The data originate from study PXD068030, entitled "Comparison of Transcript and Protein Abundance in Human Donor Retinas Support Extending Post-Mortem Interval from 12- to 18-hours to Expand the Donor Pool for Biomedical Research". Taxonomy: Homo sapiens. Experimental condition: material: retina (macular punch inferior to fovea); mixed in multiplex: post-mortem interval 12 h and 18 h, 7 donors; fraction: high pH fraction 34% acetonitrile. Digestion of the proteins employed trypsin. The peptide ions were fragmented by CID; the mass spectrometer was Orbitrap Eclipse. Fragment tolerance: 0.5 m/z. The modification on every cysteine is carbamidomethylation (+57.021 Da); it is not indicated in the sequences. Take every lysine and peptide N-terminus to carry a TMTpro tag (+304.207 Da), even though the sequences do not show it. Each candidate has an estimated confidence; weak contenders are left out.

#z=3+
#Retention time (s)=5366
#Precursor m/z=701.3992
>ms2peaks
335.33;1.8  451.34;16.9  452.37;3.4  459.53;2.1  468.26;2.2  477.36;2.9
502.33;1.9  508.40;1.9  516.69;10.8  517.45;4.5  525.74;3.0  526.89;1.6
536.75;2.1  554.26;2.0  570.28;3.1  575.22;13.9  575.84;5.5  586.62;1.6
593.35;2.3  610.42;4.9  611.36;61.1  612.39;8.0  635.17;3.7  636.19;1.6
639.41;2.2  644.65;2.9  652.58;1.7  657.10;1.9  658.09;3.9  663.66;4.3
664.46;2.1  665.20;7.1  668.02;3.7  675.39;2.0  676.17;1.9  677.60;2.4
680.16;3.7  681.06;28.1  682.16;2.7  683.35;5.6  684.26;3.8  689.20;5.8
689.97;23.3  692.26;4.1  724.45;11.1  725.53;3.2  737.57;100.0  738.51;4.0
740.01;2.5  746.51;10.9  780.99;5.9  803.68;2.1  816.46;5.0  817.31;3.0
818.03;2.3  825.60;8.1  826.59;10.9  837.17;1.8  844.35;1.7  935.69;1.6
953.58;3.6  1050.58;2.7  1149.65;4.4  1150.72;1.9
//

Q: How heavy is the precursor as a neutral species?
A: The expression (m/z − 1.00728) × 3 evaluates to 2101.176 Da.

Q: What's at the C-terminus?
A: K, that is, lysine.

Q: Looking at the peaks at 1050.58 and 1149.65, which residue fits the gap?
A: Gap 99.07: valine (V), residue mass 99.07.

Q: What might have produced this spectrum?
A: SPDLVSFVQTLCK (secure, 99%)

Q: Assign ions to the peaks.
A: y1 451.34, y2 611.36, y3 724.45, y4 825.60, y5 953.58, y5 2+ 477.36, b5 816.46, b7 1050.58, b8 1149.65, b8 2+ 575.22, b9 2+ 639.41, b10 2+ 689.97, b11 2+ 746.51, b12 2+ 826.59, y2-H2O 593.35, b7-H2O 2+ 516.69, b10-H2O 2+ 681.06, b11-H2O 2+ 737.57, y2 13C 612.39, y3 13C 725.53, b5 13C 817.31, b8 13C 1150.72

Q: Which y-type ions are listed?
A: y1, y2, y3, y4 and y5.

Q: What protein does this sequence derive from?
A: Neurogenic differentiation factor 1 (NEUROD1, Q13562), residues 162 to 174.